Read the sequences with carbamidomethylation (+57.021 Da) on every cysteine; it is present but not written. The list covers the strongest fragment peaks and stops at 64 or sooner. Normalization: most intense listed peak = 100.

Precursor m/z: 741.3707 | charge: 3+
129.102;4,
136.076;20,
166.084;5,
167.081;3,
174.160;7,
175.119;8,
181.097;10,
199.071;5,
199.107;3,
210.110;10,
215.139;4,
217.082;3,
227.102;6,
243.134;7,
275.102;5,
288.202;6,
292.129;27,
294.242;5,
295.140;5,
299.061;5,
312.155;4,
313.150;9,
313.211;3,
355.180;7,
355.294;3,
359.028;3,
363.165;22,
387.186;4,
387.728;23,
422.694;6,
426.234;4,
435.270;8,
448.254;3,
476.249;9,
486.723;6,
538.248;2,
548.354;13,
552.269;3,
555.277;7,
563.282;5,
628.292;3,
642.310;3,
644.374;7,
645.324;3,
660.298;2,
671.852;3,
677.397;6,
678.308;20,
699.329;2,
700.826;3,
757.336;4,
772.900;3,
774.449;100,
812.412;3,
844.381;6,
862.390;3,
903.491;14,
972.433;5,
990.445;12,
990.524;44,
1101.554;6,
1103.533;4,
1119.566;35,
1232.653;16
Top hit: YQALSDPSQLESEPELFIR (confidence 99%)
Modified residues: none
Formula: C99H152N24O34
Calculated mass: 2221.0903 Da
Precursor mass error: -0.0 ppm
Taxon: Candida albicans
Interpreted peaks: 136.076 immonium Y, 175.119 y1, 199.071 int(ES-H2O), 199.107 int(EP-CO), 215.139 int(LE-CO), 217.082 int(ES), 227.102 int(EP), 243.134 int(LE), 275.102 b2-NH3, 288.202 y2, 292.129 b2, 295.140 int(PSQ-H2O), 313.150 int(PSQ), 363.165 b3, 387.186 int(ALSD), 387.728 y6++, 426.234 int(PSQL), 435.270 y3, 448.254 a4, 476.249 b4, 548.354 y4, 555.277 int(PSQLE), 563.282 b5, 642.310 int(PSQLES), 660.298 b6-H2O, 671.852 y11-H2O++, 677.397 y5, 678.308 b6, 772.900 y13++, 774.449 y6, 844.381 b8-H2O, 862.390 b8, 903.491 y7, 972.433 b9-H2O, 990.445 b9, 990.524 y8, 1101.554 y9-H2O, 1103.533 b10, 1119.566 y9, 1232.653 y10

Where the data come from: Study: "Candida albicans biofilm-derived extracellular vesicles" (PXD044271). The sample analysed here came from Candida albicans. Proteomic identification of proteins carried by extracellular vesicles isolated from 48-h biofilms of Candida albicans, used to study the vesicles' roles in caspofungin tolerance, biofilm detachment and proteolytic activity. The deposited run covers vesicles from strain SC5314. Sample conditions: strain: SC5314; material: biofilm-derived extracellular vesicles; medium: RPMI 1640 with HEPES; time: 48 h biofilm growth. The protease used was trypsin. Spectra were acquired on Q Exactive HF.